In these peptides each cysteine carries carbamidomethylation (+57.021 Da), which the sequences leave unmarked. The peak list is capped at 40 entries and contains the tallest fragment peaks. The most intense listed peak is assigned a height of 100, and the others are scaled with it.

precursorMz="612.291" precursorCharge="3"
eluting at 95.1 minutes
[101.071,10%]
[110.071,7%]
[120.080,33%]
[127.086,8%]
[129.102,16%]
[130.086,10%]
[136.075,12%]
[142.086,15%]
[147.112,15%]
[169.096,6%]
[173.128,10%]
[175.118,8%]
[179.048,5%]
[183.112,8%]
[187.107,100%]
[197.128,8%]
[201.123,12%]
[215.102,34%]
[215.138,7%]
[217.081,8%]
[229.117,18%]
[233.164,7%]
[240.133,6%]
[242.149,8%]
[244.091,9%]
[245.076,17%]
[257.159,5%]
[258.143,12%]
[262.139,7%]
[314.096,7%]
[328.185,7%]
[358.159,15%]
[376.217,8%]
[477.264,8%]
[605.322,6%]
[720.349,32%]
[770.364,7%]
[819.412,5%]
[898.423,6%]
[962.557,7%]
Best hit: DVLDEIDDTVDQTTQK (prob. 99%)
Formula: C75H123N19O34; Theoretical neutral mass: 1833.8480 Da; Bond coverage: 8 of 15; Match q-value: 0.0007; Source protein: Actin-like protein 6B, putative (bma-swsn-6, A0A0H5S0H8); Position in protein: 45-60; Protein's organism: Brugia malayi; Precursor neutral mass: 1833.851 Da; Residues the ladder does not order: D1-V2, D4-T9, T14-Q15
Ion assignments: {"imm(Q)": 101.071, "y(1)-H2O": 129.102, "y(1)-NH3": 130.086, "y(1)": 147.112, "TV-CO internal": 173.128, "TV-H2O internal": 183.112, "a(2)": 187.107, "TV internal": 201.123, "b(2)": 215.102, "DT internal": 217.081, "LD internal": 229.117, "DQ internal": 244.091, "DE internal": 245.076, "y(2)-H2O": 257.159, "y(2)-NH3": 258.143, "b(3)": 328.185, "LDE internal": 358.159, "y(3)": 376.217, "y(4)": 477.264, "y(5)": 605.322, "y(6)": 720.349, "y(7)": 819.412}

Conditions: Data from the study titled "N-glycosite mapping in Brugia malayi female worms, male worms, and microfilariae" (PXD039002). The sample comes from Brugia malayi. The sample: material: microfilariae; time: microfilariae; treatment: PNGase F deglycosylation in 18O water; extract: total tryptic peptides (no enrichment). Digest: trypsin. Spectra were acquired by HCD fragmentation; the instrument was Q Exactive.